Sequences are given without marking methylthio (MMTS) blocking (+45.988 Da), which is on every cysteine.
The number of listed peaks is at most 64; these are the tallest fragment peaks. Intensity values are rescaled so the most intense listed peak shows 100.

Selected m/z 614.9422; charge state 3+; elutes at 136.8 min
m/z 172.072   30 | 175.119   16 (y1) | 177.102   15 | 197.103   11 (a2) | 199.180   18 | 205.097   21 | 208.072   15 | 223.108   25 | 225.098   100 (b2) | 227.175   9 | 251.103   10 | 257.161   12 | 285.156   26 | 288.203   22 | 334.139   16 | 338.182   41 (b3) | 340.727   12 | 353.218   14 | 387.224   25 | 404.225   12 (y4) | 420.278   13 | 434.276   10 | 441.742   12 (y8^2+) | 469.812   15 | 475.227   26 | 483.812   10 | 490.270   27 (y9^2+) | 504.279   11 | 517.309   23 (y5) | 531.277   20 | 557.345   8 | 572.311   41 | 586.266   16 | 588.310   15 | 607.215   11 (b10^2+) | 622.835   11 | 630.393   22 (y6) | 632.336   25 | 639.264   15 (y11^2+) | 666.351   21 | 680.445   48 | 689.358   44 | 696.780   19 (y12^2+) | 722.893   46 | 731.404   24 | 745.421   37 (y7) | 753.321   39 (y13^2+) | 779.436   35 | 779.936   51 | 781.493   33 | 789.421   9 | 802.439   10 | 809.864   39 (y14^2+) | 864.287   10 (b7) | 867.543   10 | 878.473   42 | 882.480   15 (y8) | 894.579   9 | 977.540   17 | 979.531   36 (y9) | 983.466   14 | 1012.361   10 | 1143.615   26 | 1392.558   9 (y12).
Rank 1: SHLLDCCPHDILAGTR
Confidence: 0.99
Formula: C75H123N23O23S4 | Error: +0.1 ppm | Cleavages seen: 11 of 15 | Taxon: Mus musculus

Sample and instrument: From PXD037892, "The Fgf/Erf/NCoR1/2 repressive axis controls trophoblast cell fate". Organism of origin: Mus musculus. The study asks how Fgf/Erk signalling inhibition in mouse trophoblast stem cells turns the repressor Erf into a partner of the NCoR1/2 co-repressor complex to drive differentiation. Flag-tagged Erf or Tbl1x was pulled down from nuclear extracts of PD0325901-treated cells and interactors were identified by mass spectrometry. These two runs are Tbl1x-3xFlag pull-downs after PD treatment. Sample conditions: strain: TSGFP trophoblast stem cell line; material: trophoblast stem cells; genotype: Tbl1x-3xFlag overexpression; treatment: PD0325901; dose: 3 µM; extract: anti-FLAG co-immunoprecipitation of nuclear extract, on-bead digest; method: Orbitrap Fusion Lumos. Proteolysis: trypsin. Fragmentation technique: HCD.